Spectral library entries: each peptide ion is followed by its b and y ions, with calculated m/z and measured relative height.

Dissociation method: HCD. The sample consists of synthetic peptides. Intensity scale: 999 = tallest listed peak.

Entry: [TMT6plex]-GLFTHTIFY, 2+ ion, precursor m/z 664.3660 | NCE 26
- 182.081[10] "y1"
- 329.150[130] "y2"
- 393.229[190] "b5 2+"
- 400.276[10] "b2"
- 442.234[30] "y3"
- 443.753[999] "b6 2+"
- 500.295[649] "b7 2+"
- 547.344[30] "b3"
- 573.829[480] "b8 2+"
- 648.392[130] "b4"
- 680.340[20] "y5"
- 785.451[130] "b5"
- 886.498[120] "b6"
- 999.582[50] "b7"

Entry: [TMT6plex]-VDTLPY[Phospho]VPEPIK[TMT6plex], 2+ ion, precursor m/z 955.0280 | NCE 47
- 329.239[210] "b1"
- 376.276[430] "y1"
- 444.266[999] "b2"
- 489.360[70] "y2"
- 545.313[470] "b3"
- 586.413[450] "y3"
- 658.397[240] "b4"
- 715.455[20] "y4"
- 755.450[50] "b5"
- 812.508[110] "y5"
- 998.480[20] "b6"

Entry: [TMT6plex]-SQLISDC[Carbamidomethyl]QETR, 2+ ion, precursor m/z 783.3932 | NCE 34
- 175.119[340] "y1"
- 276.167[869] "y2"
- 317.202[380] "b1"
- 405.209[50] "y3"
- 445.261[480] "b2"
- 533.268[40] "y4"
- 558.345[579] "b3"
- 671.429[559] "b4"
- 693.298[999] "y5"
- 758.461[150] "b5"
- 808.325[70] "y6"
- 873.488[629] "b6"
- 895.357[240] "y7"
- 1008.441[180] "y8"
- 1033.519[70] "b7"
- 1121.526[110] "y9"
- 1161.577[50] "b8"
- 1249.584[70] "y10"
- 1290.620[120] "b9"
- 1391.667[40] "b10"

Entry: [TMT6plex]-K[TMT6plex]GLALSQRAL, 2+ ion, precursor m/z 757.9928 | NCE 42
- 132.102[149] "y1"
- 203.139[149] "y2"
- 359.240[343] "y3"
- 471.331[999] "b5 2+"
- 487.299[283] "y4"
- 514.847[731] "b6 2+"
- 574.331[298] "y5"
- 578.876[566] "b7 2+"
- 587.428[701] "b1"
- 644.450[433] "b2"
- 656.927[626] "b8 2+"
- 687.415[179] "y6"
- 692.445[104] "b9 2+"
- 757.534[656] "b3"
- 828.571[656] "b4"
- 871.536[194] "y8"
- 928.557[537] "y9"
- 941.655[298] "b5"
- 1028.687[224] "b6"
- 1156.745[224] "b7"

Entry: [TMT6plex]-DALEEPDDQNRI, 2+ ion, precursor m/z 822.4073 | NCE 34
- 288.203[60] "y2"
- 345.197[739] "b1"
- 402.246[60] "y3"
- 416.234[559] "b2"
- 529.318[500] "b3"
- 530.305[999] "y4"
- 645.331[649] "y5"
- 658.361[599] "b4"
- 756.860[160] "b11 2+"
- 787.404[739] "b5"
- 857.411[400] "y7"
- 884.456[20] "b6"
- 986.454[110] "y8"
- 999.483[220] "b7"
- 1114.510[230] "b8"
- 1115.496[170] "y9"
- 1228.580[60] "y10"
- 1242.569[30] "b9"
- 1299.618[170] "y11"
- 1356.612[20] "b10"

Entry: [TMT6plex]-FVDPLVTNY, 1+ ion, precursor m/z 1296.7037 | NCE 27
- 377.239[50] "b1"
- 476.307[100] "b2"
- 591.334[999] "b3"
- 688.387[30] "b4"
- 706.377[80] "y6"
- 801.471[230] "b5"
- 821.404[10] "y7"
- 900.539[420] "b6"
- 1001.587[130] "b7"
- 1115.630[100] "b8"

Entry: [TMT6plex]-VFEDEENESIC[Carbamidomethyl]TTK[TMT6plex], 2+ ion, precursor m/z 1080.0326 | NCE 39
- 329.239[869] "b1"
- 376.276[509] "y1"
- 476.307[300] "b2"
- 477.323[529] "y2"
- 578.371[200] "y3"
- 605.350[220] "b3"
- 720.377[999] "b4"
- 738.402[549] "y4"
- 849.419[350] "b5"
- 851.486[190] "y5"
- 938.518[360] "y6"
- 978.462[300] "b6"
- 1092.505[190] "b7"
- 1221.547[190] "b8"
- 1308.579[210] "b9"
- 1310.646[130] "y9"
- 1421.663[140] "b10"

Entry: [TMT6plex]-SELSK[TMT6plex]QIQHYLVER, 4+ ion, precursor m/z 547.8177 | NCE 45
- 175.119[619] "y1"
- 304.162[80] "y2"
- 317.202[100] "b1"
- 403.230[200] "y3"
- 408.722[40] "y6 2+"
- 446.245[599] "b2"
- 502.313[839] "b5 2+"
- 503.965[20] "b9 3+"
- 516.314[480] "y4"
- 559.329[240] "b3"
- 566.342[999] "b6 2+"
- 622.884[290] "b7 2+"
- 646.361[120] "b4"
- 679.377[539] "y5"
- 686.914[200] "b8 2+"
- 755.443[10] "b9 2+"
- 816.436[260] "y6"
- 944.495[90] "y7"
- 1003.619[20] "b5"
- 1057.579[30] "y8"
- 1131.677[20] "b6"
- 1185.637[10] "y9"

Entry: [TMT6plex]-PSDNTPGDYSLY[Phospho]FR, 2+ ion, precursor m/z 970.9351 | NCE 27
- 175.119[270] "y1"
- 322.187[100] "y2"
- 414.255[100] "b2"
- 529.282[999] "b3"
- 565.217[110] "y3"
- 643.325[170] "b4"
- 678.301[30] "y4"
- 744.373[509] "b5"
- 765.333[130] "y5"
- 898.447[40] "b7"
- 928.396[809] "y6"
- 1013.474[729] "b8"
- 1100.445[50] "y8"
- 1176.537[90] "b9"
- 1197.498[300] "y9"
- 1263.569[40] "b10"
- 1298.545[40] "y10"
- 1376.653[40] "b11"
- 1412.588[290] "y11"
- 1619.683[40] "b12"
- 1766.751[60] "b13"

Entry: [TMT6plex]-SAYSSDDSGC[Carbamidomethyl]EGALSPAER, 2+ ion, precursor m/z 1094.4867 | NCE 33
- 175.119[589] "y1"
- 317.202[480] "b1"
- 388.239[470] "b2"
- 472.251[609] "y4"
- 551.303[609] "b3"
- 559.283[330] "y5"
- 638.335[260] "b4"
- 800.426[599] "y8"
- 840.394[739] "b6"
- 955.421[879] "b7"
- 1042.453[180] "b8"
- 1089.499[160] "y10"
- 1146.521[180] "y11"
- 1233.553[999] "y12"
- 1348.580[619] "y13"
- 1388.547[180] "b11"
- 1516.606[170] "b13"
- 1637.671[230] "y16"

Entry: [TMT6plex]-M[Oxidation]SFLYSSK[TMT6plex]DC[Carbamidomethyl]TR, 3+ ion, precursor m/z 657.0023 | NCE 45
- 175.119[709] "y1"
- 276.167[110] "y2"
- 436.197[999] "y3"
- 454.745[40] "y5 2+"
- 464.238[100] "b2"
- 498.261[70] "y6 2+"
- 541.777[70] "y7 2+"
- 551.224[140] "y4"
- 611.306[110] "b3"
- 623.308[90] "y8 2+"
- 679.850[60] "y9 2+"
- 724.390[60] "b4"
- 753.385[150] "y10 2+"
- 796.901[80] "y11 2+"
- 995.514[60] "y6"
- 1082.546[210] "y7"
- 1245.609[190] "y8"
- 1358.694[70] "y9"

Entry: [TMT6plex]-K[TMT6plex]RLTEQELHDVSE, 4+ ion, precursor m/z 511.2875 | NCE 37
- 148.060[210] "y1"
- 235.092[210] "y2"
- 248.515[10] "b2 3+"
- 362.906[30] "b5 3+"
- 372.268[10] "b2 2+"
- 405.592[90] "b6 3+"
- 448.606[809] "b7 3+"
- 486.301[480] "b8 3+"
- 531.987[90] "b9 3+"
- 543.855[70] "b5 2+"
- 570.330[460] "b10 3+"
- 607.885[90] "b6 2+"
- 672.406[999] "b7 2+"
- 728.948[390] "b8 2+"